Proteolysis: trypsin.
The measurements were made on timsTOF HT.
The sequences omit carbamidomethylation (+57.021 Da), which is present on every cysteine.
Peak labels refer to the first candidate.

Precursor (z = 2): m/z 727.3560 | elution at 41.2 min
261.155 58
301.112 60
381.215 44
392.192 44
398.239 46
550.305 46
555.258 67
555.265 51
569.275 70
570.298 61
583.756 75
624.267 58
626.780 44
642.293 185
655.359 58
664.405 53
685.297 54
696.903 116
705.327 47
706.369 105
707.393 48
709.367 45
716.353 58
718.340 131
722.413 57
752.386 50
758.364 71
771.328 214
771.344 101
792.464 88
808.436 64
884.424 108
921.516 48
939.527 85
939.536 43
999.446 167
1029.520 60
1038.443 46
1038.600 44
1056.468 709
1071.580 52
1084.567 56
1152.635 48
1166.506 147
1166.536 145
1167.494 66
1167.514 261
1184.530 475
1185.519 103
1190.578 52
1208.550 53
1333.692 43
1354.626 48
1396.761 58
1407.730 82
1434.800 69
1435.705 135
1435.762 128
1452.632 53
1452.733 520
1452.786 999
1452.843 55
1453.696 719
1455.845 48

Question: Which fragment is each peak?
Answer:
261.155  y2
392.192  y3
555.258  y4
642.293  y5
771.328  y6
884.424  y7
999.446  y8
1056.468  y9
1184.530  y10
1354.626  y12
398.239  b4
570.298  b6
1038.443  y9-H2O
1166.506  y10-H2O
1167.494  y10-NH3
583.756  y10-H2O^2
381.215  b4-NH3
718.340  prec-H2O^2
1453.696  prec
301.112  internal-QGD

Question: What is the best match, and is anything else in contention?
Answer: VGIQGDIESYMNK
Confidence: confident, 99%
Probably mixed in: GKNNVFQIGLAYK [z=2] - y6 664.405, y7 792.464, y8 939.527, y9 1038.600, y10 1152.635